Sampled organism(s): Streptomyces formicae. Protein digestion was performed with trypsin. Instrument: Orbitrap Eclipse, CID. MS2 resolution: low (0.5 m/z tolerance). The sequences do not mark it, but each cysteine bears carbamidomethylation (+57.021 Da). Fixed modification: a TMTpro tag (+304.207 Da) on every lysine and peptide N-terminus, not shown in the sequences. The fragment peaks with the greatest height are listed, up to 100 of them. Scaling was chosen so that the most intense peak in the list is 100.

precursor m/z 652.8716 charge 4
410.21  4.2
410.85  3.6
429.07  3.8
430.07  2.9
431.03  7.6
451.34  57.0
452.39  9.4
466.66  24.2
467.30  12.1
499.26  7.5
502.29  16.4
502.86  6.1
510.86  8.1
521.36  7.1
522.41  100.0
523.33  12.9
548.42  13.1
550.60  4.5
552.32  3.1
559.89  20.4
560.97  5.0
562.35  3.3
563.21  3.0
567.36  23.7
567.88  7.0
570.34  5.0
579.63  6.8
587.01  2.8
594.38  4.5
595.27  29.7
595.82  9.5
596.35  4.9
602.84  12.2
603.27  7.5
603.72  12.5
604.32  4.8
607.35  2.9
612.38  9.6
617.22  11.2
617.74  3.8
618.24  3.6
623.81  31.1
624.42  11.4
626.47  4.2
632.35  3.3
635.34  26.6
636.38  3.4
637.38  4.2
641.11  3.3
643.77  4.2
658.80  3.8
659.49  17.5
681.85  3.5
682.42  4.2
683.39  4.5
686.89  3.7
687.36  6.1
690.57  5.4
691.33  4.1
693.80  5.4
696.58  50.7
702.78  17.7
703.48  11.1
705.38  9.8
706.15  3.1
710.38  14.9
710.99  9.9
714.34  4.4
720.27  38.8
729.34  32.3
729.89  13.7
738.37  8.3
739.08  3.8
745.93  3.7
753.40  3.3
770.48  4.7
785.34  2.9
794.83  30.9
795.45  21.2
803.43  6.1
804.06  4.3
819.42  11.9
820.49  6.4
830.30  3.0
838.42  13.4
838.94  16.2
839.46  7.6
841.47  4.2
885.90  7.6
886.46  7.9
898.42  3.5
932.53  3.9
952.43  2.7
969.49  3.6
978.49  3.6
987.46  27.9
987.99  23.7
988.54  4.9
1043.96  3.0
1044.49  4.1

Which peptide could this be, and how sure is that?
AWEQIADAGASALSLNAIAK
Confidence: confident

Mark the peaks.
y1 451.34
y1 isotope 452.39
y7²⁺ 510.86
y2 522.41
y2 isotope 523.33
b2 562.35
y8²⁺ 567.36
b9²⁺ 623.81
y3 635.34
y3 isotope 636.38
b10²⁺ 659.49
b11²⁺ 702.78
y12²⁺ 710.38
b12-H2O²⁺ 729.34
b12²⁺ 738.37
b13²⁺ 794.83
b4 819.42
b14²⁺ 838.42
b5 932.53
b17²⁺ 987.46

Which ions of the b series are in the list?
b2, b4, b5, b9, b10, b11, b12, b13, b14 and b17.

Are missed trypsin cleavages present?
None present.

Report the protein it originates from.
Transcriptional regulator, TetR family (KY5_0805, A0A291Q2S7), residues 26 to 45.